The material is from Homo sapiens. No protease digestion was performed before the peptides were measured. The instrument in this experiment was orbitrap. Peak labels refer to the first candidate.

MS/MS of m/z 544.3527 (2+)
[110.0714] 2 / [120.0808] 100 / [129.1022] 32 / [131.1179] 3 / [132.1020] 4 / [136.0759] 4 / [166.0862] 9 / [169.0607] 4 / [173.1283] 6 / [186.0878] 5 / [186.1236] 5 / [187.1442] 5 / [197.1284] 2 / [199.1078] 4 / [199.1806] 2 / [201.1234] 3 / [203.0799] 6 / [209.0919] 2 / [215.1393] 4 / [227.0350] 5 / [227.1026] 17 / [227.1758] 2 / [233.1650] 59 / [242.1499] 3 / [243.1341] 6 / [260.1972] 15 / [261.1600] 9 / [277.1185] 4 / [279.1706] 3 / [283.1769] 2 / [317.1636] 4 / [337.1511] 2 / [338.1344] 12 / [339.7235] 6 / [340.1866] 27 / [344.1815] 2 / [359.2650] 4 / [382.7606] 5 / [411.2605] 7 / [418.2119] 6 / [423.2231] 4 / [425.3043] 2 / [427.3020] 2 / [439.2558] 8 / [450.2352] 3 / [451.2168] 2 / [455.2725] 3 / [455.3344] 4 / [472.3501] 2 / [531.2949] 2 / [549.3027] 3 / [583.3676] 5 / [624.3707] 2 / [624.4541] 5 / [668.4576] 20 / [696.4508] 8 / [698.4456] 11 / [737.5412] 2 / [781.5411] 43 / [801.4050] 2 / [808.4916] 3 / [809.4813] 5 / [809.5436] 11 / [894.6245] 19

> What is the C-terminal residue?
Phenylalanine (F).

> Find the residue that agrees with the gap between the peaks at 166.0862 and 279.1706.
The gap is 113.0844, which matches leucine or isoleucine (L/I), residue mass 113.0841.

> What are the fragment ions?
120.0808 is Imm-F; 166.0862 is y1; 169.0607 is b2-NH3; 186.0878 is b2; 261.1600 is y2-H2O; 279.1706 is y2; 339.7235 is b6-H2O^2; 455.2725 is b4; 583.3676 is b5; 668.4576 is a6; 696.4508 is b6; 781.5411 is a7; 809.5436 is b7

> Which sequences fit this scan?
GQIRKLLLF - 0.99

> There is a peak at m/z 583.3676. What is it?
m/z 583.3676, ion b5, the first 5 residues (GQIRK), charge 1+.

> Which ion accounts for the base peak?
Identity of m/z 120.0808: Imm-F - the immonium ion of phenylalanine.

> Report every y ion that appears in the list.
y1 and y2.

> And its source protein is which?
17S U2 SnRNP complex component HTATSF1 (HTATSF1, O43719), residues 299 to 307.